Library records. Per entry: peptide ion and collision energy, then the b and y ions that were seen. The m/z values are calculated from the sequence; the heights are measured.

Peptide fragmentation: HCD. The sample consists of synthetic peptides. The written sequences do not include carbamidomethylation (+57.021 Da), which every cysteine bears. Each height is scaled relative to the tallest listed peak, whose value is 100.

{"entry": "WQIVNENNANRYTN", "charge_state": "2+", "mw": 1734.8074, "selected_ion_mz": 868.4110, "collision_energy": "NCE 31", "mzs": [133.061, 234.108, 315.145, 397.172, 428.229, 527.298, 553.273, 641.341, 667.316, 670.329, 738.353, 852.396, 966.439, 1095.481, 1209.524, 1308.593, 1339.650], "intensities": [11, 18, 29, 5, 91, 16, 13, 5, 26, 5, 21, 25, 43, 29, 100, 68, 11], "label": ["y1", "y2", "b2", "y3", "b3", "b4", "y4", "b5", "y5", "b11++", "y6", "y7", "y8", "y9", "y10", "y11", "b11"]}

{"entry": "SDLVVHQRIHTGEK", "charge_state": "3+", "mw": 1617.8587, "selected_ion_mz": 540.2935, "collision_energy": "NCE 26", "mzs": [147.113, 203.066, 316.150, 333.177, 415.219, 434.225, 468.257, 484.767, 514.287, 553.297, 602.831, 643.852, 652.365, 708.907, 736.884, 766.421], "intensities": [7, 21, 30, 1, 14, 5, 2, 9, 2, 38, 100, 8, 86, 68, 18, 14], "label": ["y1", "b2", "b3", "y3", "b4", "y4", "b8++", "y8++", "b5", "y9++", "y10++", "b11++", "y11++", "y12++", "b13++", "y13++"]}

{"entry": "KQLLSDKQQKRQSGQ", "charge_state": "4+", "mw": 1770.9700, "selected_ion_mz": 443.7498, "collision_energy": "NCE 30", "mzs": [147.076, 204.098, 257.161, 363.204, 370.245, 401.546, 416.225, 430.557, 468.251, 471.274, 480.254, 483.329, 494.623, 523.634, 535.304, 542.641, 544.302, 548.632, 575.290, 601.815, 645.331, 701.873, 703.385, 831.443], "intensities": [100, 14, 10, 5, 48, 5, 10, 14, 14, 29, 24, 10, 5, 10, 10, 86, 62, 76, 19, 48, 81, 71, 14, 10], "label": ["y1", "y2", "b2", "y9+++", "b3", "y10+++", "y7++", "y11+++", "y12+++", "b8++", "y8++", "b4", "b12+++", "b13+++", "b9++", "b14+++", "y9++", "y14+++", "y5", "y10++", "y11++", "y12++", "y6", "y7"]}